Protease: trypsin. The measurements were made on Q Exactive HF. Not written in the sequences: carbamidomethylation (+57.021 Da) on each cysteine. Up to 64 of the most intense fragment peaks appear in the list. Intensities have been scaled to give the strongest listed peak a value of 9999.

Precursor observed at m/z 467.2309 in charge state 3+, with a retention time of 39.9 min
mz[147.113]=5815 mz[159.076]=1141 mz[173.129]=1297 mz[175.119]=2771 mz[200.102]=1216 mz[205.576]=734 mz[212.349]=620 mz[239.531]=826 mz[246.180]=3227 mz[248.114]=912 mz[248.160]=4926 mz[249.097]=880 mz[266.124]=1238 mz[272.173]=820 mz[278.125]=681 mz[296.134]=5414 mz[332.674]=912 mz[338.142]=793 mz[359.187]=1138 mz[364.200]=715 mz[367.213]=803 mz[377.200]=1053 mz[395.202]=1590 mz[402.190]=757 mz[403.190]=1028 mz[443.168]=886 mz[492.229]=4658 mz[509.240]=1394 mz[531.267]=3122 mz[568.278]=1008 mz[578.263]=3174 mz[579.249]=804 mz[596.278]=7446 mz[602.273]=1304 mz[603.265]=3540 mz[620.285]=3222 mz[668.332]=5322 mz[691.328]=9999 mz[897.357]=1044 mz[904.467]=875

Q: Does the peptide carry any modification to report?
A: Nope.

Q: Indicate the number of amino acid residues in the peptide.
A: Residues: 13.

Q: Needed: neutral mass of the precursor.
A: 1398.671 Da. Working: subtract the proton mass 1.00728 from the m/z, then multiply by 3.

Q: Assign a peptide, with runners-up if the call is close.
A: SAHVNSLAQDETK
Chance of being right: 0.99

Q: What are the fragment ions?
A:
- y1, 147.113
- b2, 159.076
- internal-AQ, 200.102
- y2, 248.160
- b3-H2O, 278.125
- b3, 296.134
- y3-H2O, 359.187
- y3, 377.200
- b4, 395.202
- y4, 492.229
- b5, 509.240
- b6-H2O, 578.263
- b6-NH3, 579.249
- b6, 596.278
- y5-H2O, 602.273
- y5-NH3, 603.265
- y5, 620.285
- y6, 691.328

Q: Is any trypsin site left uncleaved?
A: There are none.